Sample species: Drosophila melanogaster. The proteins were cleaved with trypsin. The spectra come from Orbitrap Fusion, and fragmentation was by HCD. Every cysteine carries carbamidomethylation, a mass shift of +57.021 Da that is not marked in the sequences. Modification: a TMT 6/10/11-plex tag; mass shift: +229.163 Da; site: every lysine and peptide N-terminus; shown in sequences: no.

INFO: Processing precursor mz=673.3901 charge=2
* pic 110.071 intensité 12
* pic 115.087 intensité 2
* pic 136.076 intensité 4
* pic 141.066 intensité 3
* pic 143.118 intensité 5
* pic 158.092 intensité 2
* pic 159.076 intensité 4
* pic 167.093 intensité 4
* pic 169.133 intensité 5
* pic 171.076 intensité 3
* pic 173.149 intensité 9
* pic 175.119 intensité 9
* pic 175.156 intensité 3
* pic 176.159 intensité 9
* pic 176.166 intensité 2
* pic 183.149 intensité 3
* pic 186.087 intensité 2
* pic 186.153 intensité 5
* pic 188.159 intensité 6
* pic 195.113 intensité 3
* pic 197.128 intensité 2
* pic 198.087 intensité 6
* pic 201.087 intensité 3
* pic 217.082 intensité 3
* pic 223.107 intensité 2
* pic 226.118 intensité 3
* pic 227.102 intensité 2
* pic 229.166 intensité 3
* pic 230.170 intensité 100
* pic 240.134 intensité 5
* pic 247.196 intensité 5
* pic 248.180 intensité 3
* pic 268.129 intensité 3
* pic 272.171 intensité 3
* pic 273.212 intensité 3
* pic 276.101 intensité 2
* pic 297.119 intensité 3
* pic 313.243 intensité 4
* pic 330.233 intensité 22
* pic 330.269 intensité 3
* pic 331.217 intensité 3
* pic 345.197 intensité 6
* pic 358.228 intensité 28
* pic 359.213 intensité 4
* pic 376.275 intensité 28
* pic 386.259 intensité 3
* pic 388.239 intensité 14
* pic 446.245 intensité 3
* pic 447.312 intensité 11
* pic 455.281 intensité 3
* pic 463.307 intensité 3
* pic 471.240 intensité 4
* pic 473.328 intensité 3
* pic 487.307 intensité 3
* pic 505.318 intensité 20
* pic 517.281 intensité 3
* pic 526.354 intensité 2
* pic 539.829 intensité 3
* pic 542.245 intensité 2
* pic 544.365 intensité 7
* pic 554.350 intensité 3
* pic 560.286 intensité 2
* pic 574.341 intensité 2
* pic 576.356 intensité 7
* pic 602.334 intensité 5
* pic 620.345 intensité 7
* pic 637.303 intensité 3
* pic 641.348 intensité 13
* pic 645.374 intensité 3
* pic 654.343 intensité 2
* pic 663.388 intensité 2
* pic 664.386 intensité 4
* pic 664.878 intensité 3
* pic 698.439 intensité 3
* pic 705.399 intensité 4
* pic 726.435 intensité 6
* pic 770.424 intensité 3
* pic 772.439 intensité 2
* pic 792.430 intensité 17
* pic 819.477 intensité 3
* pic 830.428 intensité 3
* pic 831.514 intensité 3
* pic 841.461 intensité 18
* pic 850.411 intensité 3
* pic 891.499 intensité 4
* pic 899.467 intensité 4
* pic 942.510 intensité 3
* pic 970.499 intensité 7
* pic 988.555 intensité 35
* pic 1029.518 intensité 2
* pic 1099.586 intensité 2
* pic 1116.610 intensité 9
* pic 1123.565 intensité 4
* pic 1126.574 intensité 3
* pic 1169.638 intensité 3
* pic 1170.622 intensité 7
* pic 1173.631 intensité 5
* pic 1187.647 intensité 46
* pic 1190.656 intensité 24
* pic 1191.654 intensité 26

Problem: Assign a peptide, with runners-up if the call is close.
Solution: QPVSEEAK
Certainty: very strong

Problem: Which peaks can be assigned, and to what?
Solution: 376.275 (y1+), 447.312 (y2+), 576.356 (y3+), 705.399 (y4+), 792.430 (y5+), 891.499 (y6+), 988.555 (y7+), 358.228 (b1+), 455.281 (b2+), 554.350 (b3+), 770.424 (b5+), 899.467 (b6+), 970.499 (b7+), 330.233 (a1+), 526.354 (a3+), 942.510 (a7+), 664.386 (precursor-H2O++), 664.878 (precursor-NH3++), 542.245 (int PVSEE), 230.170 (intact tag)

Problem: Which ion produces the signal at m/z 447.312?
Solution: mz=447.312; ion=y2+; description=the last 2 residues (AK), charge 1+

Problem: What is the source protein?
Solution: Nidogen (Ndg, A1Z877), residues 340 to 347.

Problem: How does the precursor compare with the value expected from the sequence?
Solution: The deviation from the calculated m/z of 673.3900 is +0.1 ppm.

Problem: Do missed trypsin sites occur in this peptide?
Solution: No site was missed.